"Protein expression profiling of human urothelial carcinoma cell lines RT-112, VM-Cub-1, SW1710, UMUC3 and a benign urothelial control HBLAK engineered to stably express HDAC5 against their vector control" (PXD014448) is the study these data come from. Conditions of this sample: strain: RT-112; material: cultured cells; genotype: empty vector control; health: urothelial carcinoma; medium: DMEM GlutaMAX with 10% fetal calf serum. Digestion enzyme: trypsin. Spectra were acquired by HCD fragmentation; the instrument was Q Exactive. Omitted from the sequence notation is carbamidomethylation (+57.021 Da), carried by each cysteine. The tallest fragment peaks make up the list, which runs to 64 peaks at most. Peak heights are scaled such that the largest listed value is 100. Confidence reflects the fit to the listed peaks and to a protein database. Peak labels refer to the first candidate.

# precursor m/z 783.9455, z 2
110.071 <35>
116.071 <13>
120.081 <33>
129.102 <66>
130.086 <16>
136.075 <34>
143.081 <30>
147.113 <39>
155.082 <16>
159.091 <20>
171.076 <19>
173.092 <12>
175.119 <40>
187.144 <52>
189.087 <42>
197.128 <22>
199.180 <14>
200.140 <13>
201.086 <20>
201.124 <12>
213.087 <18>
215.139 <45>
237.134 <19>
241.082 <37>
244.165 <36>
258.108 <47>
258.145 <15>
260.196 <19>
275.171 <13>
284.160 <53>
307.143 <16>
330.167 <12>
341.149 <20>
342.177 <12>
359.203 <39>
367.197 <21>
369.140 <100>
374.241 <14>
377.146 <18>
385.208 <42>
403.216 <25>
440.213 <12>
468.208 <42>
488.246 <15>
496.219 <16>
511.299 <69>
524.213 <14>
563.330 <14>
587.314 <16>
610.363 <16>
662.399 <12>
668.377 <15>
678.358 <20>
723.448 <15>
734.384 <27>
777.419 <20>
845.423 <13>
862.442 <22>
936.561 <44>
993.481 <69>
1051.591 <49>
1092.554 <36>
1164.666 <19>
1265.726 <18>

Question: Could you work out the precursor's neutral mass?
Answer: Evaluating 2 × (m/z − 1.00728) gives 1565.876 Da.

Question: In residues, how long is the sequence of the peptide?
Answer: 15 amino acid residues.

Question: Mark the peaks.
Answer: y1 +K 147.113, y2 +Q 275.171, y3 +V 374.241, y4 +H 511.299, y5 +V 610.363, y6 +L 723.448, y9 +GGV 936.561, y10 +D 1051.591, y11 +L 1164.666, y12 +T 1265.726, b2 +ST 189.087, b4 +IT 403.216, y1-H2O 129.102, y1-NH3 130.086, y2-NH3 258.145, b2-H2O 171.076, b3-H2O 284.160, b4-H2O 385.208, TLD internal 330.167, imm H 110.071

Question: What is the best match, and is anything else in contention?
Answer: STITLDGGVLVHVQK (confidence 99%)